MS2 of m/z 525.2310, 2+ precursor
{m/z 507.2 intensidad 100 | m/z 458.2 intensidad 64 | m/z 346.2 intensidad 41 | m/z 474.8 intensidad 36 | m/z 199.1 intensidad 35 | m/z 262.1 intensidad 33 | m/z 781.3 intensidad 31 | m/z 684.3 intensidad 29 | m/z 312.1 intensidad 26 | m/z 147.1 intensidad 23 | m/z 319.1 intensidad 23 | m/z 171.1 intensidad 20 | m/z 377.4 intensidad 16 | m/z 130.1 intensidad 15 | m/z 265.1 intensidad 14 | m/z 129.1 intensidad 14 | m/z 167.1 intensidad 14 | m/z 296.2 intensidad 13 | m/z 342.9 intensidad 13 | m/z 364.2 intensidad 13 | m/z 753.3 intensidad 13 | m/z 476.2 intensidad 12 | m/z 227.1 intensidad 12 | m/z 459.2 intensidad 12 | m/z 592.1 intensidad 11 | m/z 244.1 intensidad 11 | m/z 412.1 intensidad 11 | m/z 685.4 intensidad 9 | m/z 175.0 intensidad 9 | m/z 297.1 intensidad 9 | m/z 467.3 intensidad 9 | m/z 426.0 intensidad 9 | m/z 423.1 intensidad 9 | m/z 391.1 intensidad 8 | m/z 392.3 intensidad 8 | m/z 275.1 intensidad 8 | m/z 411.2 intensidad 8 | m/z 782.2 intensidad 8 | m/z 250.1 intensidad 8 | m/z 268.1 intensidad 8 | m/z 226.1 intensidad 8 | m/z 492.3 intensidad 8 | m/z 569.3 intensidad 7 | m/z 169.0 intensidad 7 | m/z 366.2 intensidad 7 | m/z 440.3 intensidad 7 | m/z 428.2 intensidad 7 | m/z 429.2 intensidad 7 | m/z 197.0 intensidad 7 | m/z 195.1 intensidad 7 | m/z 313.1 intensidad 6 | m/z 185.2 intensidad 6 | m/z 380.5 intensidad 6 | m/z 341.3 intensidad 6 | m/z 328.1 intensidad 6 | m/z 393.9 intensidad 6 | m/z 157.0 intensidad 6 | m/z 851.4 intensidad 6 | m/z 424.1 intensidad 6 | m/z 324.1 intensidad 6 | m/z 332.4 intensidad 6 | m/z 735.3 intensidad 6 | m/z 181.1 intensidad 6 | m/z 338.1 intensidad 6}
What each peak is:
147.1 y(1)
262.1 y(2)
458.2 y(4)
684.3 y(6)
342.9 y(6)^2
851.4 y(7)
474.8 y(8)^2
199.1 b(2)
366.2 b(3)
592.1 b(5)
129.1 y(1)-H2O
130.1 y(1)-NH3
244.1 y(2)-H2O
440.3 y(4)-H2O
569.3 y(5)-H2O
753.3 y(7)-H3PO4
377.4 y(7)-H3PO4^2
181.1 b(2)-H2O
268.1 b(3)-H3PO4
171.1 a(2)
338.1 a(3)
476.2 parent-H3PO4^2
459.2 y(4) 13C
685.4 y(6) 13C
Sequences that fit:
#1 TPS[Phospho]PEPVDK - confident, 99%
PTMs: phosphorylation on S3
Molecular formula: C42H69N10O19P
Theoretical neutral mass: 1048.4478 Da
Mass error: -0.3 ppm
Matched intensity: 45%
Bond coverage: 6 of 8
Species: Mus musculus
Precursor neutral mass: 1048.447 Da
Order not fixed by the main ion series: P4-E5, P6-V7

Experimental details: The specimen is from Mus musculus. Sample details: material: endothelial cells; extract: phosphopeptide enrichment, Fe-NTA. Spectra were acquired on Orbitrap Fusion Lumos. Fragment masses are of low resolution, good to about 0.5 m/z.